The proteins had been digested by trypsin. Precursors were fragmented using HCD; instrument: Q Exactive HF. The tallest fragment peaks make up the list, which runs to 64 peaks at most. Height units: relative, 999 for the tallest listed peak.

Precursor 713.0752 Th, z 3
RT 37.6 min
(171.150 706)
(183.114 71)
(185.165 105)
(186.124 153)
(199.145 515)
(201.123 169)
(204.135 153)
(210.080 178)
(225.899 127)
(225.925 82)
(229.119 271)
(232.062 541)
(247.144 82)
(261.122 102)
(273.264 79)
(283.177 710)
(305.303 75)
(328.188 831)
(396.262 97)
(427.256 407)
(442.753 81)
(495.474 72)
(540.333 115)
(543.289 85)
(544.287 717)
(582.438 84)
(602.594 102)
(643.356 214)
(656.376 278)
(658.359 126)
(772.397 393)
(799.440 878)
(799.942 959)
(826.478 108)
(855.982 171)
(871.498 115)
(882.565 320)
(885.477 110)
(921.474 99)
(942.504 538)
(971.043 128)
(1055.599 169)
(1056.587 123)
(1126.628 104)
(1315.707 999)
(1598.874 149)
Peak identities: y5 544.287 | y6 +V 643.356 | y7 +E 772.397 | y8 +I 885.477 | y9 +G 942.504 | y10 +I 1055.599 | y12 +PY 1315.707 | y12 2+ 658.359 | y15 2+ +PGK 799.440 | y16 2+ +I 855.982 | b2 +VV 199.145 | b3 +E 328.188 | b4 +V 427.256 | a2 171.150 | int GK 186.124 | int VE-CO 201.123 | int VE 229.119 | int PY 261.122 | int PGK 283.177 | int IPGK 396.262 | int PGKPYI 656.376 | y15 2+ iso1 799.942
Putative IDs: {"VVEVIPGKPYIGIEVPNSAR": 0.99}
Chemical formula: C98H161N25O28 | Calculated mass: 2136.1943 Da | Precursor error: +4.4 ppm | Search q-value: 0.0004